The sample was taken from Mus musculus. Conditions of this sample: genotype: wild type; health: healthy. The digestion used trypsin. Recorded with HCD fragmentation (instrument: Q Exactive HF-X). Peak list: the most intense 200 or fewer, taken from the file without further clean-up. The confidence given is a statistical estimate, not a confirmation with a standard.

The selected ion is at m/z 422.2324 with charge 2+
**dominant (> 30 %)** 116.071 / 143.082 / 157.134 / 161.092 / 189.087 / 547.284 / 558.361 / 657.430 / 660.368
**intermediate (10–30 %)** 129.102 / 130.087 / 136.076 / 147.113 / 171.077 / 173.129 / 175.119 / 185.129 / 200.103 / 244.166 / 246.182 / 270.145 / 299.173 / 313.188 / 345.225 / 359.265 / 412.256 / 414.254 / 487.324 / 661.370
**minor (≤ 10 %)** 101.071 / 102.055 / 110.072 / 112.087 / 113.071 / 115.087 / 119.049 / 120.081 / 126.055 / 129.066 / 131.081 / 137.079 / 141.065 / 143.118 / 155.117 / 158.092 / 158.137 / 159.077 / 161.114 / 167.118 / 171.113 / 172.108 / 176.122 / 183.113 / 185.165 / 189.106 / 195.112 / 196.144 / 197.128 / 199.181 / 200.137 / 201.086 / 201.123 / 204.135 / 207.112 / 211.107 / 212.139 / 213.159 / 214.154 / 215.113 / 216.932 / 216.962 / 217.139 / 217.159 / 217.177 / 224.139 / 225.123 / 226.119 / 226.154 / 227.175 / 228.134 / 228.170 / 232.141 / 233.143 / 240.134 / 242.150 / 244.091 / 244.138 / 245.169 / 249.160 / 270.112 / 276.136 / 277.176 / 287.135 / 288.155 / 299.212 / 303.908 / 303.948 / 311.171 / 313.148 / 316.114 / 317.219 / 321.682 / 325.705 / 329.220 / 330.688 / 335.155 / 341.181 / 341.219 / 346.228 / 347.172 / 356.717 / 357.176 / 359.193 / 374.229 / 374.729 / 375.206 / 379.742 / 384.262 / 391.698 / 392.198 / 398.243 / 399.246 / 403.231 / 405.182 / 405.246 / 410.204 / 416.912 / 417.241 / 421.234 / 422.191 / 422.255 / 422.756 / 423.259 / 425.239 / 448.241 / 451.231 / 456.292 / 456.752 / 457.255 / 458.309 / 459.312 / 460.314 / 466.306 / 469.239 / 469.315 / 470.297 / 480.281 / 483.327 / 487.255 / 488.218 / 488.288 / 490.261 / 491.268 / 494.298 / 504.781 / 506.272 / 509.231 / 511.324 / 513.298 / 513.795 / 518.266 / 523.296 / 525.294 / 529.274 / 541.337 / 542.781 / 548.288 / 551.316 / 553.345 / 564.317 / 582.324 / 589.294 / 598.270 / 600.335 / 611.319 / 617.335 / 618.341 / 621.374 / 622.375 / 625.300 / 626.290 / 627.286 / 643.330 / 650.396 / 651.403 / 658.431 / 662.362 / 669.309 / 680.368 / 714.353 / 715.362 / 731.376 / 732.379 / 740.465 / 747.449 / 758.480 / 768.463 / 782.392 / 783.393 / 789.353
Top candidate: QLDKPDK (confidence 25%); none of these (confidence 75%)
Fragment annotation:
mz,ion
101.07,a1
129.10,y1-H2O
130.09,y1-NH3
147.11,y1
214.15,a2
224.14,b2-H2O
225.12,b2-NH3
242.15,b2
341.18,y3-H2O
357.18,b3
359.19,y3
564.32,b5-H2O
582.32,b5